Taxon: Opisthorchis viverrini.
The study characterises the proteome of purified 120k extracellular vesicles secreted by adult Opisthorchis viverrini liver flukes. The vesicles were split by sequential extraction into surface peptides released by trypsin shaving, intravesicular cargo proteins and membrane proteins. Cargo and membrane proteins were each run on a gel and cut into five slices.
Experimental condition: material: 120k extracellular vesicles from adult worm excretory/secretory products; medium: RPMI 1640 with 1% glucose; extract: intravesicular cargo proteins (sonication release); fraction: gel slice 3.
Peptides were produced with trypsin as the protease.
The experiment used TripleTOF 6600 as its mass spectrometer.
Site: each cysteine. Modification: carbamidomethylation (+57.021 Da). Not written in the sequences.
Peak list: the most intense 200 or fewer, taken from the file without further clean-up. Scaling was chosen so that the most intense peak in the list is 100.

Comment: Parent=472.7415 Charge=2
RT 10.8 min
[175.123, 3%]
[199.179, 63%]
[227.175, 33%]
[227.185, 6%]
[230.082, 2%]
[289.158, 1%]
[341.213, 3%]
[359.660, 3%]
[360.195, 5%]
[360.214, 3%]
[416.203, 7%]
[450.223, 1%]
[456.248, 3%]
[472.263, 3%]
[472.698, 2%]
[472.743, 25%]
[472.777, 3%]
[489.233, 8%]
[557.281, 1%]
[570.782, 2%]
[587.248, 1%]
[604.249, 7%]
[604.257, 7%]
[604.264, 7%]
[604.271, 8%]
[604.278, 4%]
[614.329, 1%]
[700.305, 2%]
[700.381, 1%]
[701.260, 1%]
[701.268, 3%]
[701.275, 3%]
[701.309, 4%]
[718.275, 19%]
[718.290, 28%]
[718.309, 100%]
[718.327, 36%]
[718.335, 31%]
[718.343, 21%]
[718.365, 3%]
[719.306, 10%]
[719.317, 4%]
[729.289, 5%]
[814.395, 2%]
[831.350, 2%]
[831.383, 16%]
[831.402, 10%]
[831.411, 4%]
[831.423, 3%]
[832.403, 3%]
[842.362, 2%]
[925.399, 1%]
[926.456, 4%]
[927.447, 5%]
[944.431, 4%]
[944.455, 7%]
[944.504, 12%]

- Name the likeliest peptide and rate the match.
  * IINDEANR | 99%

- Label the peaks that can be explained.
  175.123 -> y1, 289.158 -> y2, 360.195 -> y3, 489.233 -> y4, 604.271 -> y5, 718.309 -> y6, 359.660 -> y6++, 831.402 -> y7, 416.203 -> y7++, 227.175 -> b2, 341.213 -> b3, 456.248 -> b4, 587.248 -> y5-NH3, 700.305 -> y6-H2O, 701.275 -> y6-NH3, 814.395 -> y7-NH3, 199.179 -> a2, 472.743 -> p++, 230.082 -> internal-ND, 832.403 -> y7 M+1